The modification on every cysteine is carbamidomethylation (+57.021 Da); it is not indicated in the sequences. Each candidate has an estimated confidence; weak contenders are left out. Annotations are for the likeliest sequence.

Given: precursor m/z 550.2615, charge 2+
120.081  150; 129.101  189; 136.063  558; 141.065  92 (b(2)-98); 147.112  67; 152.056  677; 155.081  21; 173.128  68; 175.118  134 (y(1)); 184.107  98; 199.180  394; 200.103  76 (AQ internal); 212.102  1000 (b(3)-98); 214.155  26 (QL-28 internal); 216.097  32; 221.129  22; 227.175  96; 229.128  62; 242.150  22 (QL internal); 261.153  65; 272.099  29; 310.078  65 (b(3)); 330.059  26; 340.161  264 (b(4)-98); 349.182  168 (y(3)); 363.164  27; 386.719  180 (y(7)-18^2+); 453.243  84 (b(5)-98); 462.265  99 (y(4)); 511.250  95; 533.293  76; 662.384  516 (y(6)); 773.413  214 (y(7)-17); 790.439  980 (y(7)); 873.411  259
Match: S[+79.9663]AAQLSLSSR (99%)
Mods: phosphorylation on S1; Elemental formula: C41H75N14O19P; Error: +1.3 ppm; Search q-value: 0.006

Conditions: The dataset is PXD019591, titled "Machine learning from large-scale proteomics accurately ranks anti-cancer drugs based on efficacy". This one is from Homo sapiens. Sample conditions: material: cancer cell line. Digestion was done with trypsin. Note that the instrument was Q Exactive Plus.